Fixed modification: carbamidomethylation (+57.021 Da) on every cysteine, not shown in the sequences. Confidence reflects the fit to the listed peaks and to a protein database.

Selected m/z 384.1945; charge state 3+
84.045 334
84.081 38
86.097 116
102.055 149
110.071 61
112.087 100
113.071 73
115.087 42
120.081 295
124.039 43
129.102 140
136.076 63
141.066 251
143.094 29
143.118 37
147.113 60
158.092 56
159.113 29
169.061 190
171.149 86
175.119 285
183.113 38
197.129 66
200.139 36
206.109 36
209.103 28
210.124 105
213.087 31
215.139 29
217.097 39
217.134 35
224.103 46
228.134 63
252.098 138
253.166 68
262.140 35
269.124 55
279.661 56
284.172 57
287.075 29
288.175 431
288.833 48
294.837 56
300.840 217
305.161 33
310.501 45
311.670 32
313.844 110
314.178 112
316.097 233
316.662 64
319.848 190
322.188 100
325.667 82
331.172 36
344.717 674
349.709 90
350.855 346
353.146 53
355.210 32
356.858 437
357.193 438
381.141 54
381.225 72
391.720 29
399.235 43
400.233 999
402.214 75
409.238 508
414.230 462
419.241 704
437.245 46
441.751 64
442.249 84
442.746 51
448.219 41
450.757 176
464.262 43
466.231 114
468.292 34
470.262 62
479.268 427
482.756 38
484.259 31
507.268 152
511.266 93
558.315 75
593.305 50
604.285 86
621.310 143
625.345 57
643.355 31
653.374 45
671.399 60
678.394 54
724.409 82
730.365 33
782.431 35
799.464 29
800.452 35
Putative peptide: EGM(ox)ELRPFR
Posterior probability: 0.99
Also possible: none found
PTMs: oxidation on M3 | Molecular formula: C49H79N15O15S | Calculated monoisotopic mass: 1149.5601 Da | Intensity explained: 51% | Bond coverage: 8 of 8
Peaks accounted for:
m/z 400.233: y6-H2O 2+
m/z 419.241: y3
m/z 344.717: y5 2+
m/z 409.238: y6 2+
m/z 288.175: y4 2+
m/z 479.268: y8-CH4SO 2+
m/z 84.045: imm E-H2O
m/z 120.081: imm F
m/z 175.119: y1
m/z 316.097: b3-H2O
m/z 169.061: b2-H2O
m/z 450.757: y7-CH4SO 2+
m/z 102.055: a1
m/z 86.097: imm L/I
m/z 210.124: y3 2+
m/z 112.087: imm R-NH3
m/z 322.188: y2
m/z 511.266: y8 2+
m/z 402.214: y3-NH3
m/z 558.315: y4-NH3
m/z 381.225: internal ELR-H2O
m/z 671.399: y5-NH3
m/z 158.092: y1-NH3
m/z 279.661: y4-NH3 2+
m/z 399.235: internal ELR
m/z 482.756: y7 2+
m/z 305.161: y2-NH3
m/z 799.464: y6-H2O

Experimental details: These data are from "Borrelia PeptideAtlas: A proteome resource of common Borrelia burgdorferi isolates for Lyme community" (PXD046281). Derived from Borreliella burgdorferi. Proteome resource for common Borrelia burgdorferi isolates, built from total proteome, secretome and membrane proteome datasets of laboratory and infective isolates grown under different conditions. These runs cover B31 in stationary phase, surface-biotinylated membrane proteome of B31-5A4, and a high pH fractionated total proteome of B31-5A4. Sample details: run type: fraction series; strain: B31-5A4; extract: total proteome, high pH reversed-phase fractionation; fraction: fraction 4.